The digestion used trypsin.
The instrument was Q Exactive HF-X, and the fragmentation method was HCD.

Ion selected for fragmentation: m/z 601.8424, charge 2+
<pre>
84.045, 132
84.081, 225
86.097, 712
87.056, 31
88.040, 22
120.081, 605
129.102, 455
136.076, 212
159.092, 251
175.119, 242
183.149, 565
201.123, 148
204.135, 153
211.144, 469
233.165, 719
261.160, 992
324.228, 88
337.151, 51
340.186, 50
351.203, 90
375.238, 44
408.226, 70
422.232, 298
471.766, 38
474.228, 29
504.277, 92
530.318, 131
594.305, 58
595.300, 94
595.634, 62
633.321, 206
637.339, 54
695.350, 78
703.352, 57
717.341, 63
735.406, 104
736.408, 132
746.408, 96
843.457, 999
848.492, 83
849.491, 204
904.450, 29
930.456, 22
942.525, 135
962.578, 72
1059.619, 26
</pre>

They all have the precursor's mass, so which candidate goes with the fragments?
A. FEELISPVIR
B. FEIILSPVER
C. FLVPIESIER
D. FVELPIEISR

C, sequence FLVPIESIER. The b and y ion matches total 1 for A, 1 for B, 9 for C and 3 for D.

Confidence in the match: very strong, 99%
Peak annotations:
- immonium E-H2O, 84.045
- immonium L/I, 86.097
- immonium F, 120.081
- y1+, 175.119
- internal PI-CO, 183.149
- internal SI, 201.123
- internal PI, 211.144
- a2+, 233.165
- b2+, 261.160
- internal PIE, 340.186
- y7++, 422.232
- y8++, 471.766
- y4+, 504.277
- y5+, 633.321
- y6+, 746.408
- y7+, 843.457
- y8+, 942.525